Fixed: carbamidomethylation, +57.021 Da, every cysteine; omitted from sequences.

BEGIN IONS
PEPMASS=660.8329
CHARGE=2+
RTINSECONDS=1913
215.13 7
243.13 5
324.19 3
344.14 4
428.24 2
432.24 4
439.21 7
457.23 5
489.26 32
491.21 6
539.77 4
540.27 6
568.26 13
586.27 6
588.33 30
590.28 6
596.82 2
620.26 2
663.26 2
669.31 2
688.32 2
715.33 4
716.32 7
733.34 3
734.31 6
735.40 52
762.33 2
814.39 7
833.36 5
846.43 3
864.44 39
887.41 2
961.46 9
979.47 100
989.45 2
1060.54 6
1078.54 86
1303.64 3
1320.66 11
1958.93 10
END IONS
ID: EIVDEFVGDAVK
Estimated confidence: 0.99
Theoretical neutral mass: 1319.6609 Da
Error: -7.3 ppm
Bond coverage: 7 of 11
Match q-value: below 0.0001
Neutral mass: 1319.651 Da
Fragment annotation:
a2: 215.13
b2: 243.13
b3-H2O: 324.19
internal VDE: 344.14
y4: 432.24
b4-H2O: 439.21
b4: 457.23
y5: 489.26
internal VDEF: 491.21
y10^2: 539.77
b5-H2O: 568.26
b5: 586.27
y6: 588.33
b6-H2O: 715.33
b6: 733.34
y7: 735.40
b7-H2O: 814.39
y8-H2O: 846.43
y8: 864.44
y9-H2O: 961.46
y9: 979.47
y10: 1078.54
prec: 1320.66

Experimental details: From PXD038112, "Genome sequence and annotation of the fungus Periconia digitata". organism=Periconia digitata. Conditions of this sample: strain: Y3 (CNCM I-4278); material: mycelium. The protein sample was treated with trypsin for digestion. Acquisition instrument: timsTOF Pro.